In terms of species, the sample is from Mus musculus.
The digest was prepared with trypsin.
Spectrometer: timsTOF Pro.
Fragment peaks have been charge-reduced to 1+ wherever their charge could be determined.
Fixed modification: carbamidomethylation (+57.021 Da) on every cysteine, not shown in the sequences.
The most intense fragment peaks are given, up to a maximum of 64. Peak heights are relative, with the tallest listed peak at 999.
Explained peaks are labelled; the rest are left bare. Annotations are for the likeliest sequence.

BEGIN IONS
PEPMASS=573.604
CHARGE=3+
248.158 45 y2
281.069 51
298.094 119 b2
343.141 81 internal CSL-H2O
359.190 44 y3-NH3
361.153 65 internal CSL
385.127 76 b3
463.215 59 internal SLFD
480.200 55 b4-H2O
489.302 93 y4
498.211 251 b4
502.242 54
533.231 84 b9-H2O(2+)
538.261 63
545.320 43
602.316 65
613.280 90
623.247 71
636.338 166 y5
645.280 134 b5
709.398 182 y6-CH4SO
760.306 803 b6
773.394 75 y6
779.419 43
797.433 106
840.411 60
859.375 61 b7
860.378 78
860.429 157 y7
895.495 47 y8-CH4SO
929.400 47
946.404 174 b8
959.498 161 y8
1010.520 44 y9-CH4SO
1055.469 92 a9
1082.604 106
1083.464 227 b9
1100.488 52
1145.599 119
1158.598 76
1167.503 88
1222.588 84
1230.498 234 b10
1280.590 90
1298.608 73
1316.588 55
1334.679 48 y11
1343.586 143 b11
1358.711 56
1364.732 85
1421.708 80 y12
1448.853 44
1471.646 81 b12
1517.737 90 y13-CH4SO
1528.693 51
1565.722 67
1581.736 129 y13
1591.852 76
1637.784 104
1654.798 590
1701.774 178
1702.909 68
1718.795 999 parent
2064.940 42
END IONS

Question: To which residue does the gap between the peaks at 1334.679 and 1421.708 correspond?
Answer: The gap comes to 87.029. The residue that fits is serine (S), residue mass 87.032.

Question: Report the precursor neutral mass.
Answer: Take the m/z, subtract 1.00728, multiply what remains by 3, and you get 1717.790 Da.

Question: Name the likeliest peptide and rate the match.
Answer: HCSLFDVSHM(+15.99)LQTK [99%]

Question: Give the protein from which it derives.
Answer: Aminomethyltransferase, mitochondrial (Amt, Q8CFA2), residues 75 to 88.

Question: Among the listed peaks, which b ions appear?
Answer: b2, b3, b4, b5, b6, b7, b8, b9, b10, b11 and b12.

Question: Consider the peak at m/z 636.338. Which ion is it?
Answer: The identity of the m/z 636.338 peak is y5: the last 5 residues (MLQTK), charge 1+.